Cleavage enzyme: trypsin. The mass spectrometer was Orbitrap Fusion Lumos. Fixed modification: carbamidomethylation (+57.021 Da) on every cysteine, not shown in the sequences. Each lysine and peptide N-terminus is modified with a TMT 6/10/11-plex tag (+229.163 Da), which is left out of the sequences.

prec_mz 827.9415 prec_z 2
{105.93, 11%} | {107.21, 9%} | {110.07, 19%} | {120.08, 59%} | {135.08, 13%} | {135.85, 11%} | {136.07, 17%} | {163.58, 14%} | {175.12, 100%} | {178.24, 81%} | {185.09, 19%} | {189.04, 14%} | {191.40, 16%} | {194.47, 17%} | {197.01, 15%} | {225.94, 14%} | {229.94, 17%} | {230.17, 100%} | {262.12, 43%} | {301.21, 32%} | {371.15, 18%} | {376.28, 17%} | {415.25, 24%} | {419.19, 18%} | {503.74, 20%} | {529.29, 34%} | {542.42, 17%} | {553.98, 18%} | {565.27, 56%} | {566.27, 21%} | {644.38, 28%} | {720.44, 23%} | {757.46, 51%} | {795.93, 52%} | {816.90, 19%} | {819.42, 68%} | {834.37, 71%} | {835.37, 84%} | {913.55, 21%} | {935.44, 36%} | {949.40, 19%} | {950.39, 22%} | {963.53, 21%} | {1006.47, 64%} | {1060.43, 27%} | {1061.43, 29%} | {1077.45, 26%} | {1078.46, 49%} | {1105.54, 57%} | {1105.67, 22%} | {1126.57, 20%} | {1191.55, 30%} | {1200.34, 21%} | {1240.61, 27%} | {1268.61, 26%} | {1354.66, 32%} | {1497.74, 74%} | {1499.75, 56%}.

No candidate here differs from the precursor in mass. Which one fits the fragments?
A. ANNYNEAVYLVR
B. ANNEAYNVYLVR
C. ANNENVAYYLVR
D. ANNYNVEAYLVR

A. Matches among the b and y ions: 13 for A, 10 for B, 9 for C and 10 for D.

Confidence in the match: 0.99
Assignments: Imm-Y 136.07 | y1 175.12 | whole tag 230.17 | b1 301.21 | b2 415.25 | b3 529.29 | y6 720.44 | p-NH3++ 819.42 | b6 935.44 | y8 963.53 | b7 1006.47 | b8 1105.54 | y9 1126.57 | y10 1240.61 | b9 1268.61 | y11 1354.66